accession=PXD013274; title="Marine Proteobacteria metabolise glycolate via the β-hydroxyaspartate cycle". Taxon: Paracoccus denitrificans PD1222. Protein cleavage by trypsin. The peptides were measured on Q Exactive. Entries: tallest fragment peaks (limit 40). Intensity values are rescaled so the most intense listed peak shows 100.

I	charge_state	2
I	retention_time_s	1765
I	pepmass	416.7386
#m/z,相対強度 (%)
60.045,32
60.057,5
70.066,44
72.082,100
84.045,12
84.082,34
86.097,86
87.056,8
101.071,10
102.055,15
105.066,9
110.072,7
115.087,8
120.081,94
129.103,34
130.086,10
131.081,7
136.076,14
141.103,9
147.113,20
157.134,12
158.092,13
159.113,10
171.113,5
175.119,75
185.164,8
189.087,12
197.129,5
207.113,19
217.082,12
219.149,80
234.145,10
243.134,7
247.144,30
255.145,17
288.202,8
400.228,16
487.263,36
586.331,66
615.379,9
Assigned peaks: y1+ = 175.119; y4+ = 400.228; y5+ = 487.263; y6+ = 586.331; b2+ = 247.144; y1-NH3+ = 158.092; y2-NH3+ = 255.145; a2+ = 219.149; Imm-S = 60.045; Imm-P = 70.066; Imm-V = 72.082; Imm-F = 120.081
Sequence: FVVSGAPR
Estimated confidence: near certain
Runners-up: none
Modifications: none; Chemical formula: C38H61N11O10; Theoretical neutral mass: 831.4603 Da; Precursor error: +2.8 ppm; Bond coverage: 4 of 7; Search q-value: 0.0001; Order not fixed by the main ion series: F1-V2, G5-P7